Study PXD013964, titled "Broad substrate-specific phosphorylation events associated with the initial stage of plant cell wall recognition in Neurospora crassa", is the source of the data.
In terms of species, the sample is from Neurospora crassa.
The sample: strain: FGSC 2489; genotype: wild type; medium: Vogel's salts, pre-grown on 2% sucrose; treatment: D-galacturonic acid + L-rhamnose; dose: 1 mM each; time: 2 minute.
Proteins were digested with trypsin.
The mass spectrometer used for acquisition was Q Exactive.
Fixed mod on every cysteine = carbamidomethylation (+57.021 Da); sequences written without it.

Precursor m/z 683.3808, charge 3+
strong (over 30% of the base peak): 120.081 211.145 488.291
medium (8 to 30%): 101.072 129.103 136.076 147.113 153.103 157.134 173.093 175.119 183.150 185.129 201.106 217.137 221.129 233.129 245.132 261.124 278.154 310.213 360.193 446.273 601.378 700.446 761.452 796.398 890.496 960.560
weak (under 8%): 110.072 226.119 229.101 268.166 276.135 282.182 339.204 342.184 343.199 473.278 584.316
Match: IATAVGAQTFQPYVLPLMK (prob. 90%)
Elemental formula: C96H154N22O25S
Monoisotopic mass: 2047.1176 Da
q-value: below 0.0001
Protein: Karyopherin Kap123 (NCU05650, Q7S610)
Protein positions: 551-569
Precursor neutral mass: 2047.121 Da
Order not fixed by the main ion series: I1-A2, T3-Q11, P12-Y13, P16-L17
Assigned peaks: [(101.072, "immonium Q"), (120.081, "immonium F"), (129.103, "y1-H2O"), (136.076, "immonium Y"), (147.113, "y1"), (157.134, "a2"), (173.093, "internal AT"), (183.150, "internal LP-CO"), (185.129, "b2"), (211.145, "internal LP"), (217.137, "internal LM-CO"), (226.119, "internal QP"), (245.132, "internal LM"), (261.124, "y2-NH3"), (268.166, "b3-H2O"), (276.135, "internal FQ"), (278.154, "y2"), (310.213, "internal VLP"), (339.204, "b4-H2O"), (342.184, "internal PLM"), (343.199, "internal ATAV"), (360.193, "internal PYV"), (473.278, "internal PYVL"), (488.291, "y4"), (601.378, "y5"), (700.446, "y6"), (960.560, "y8")]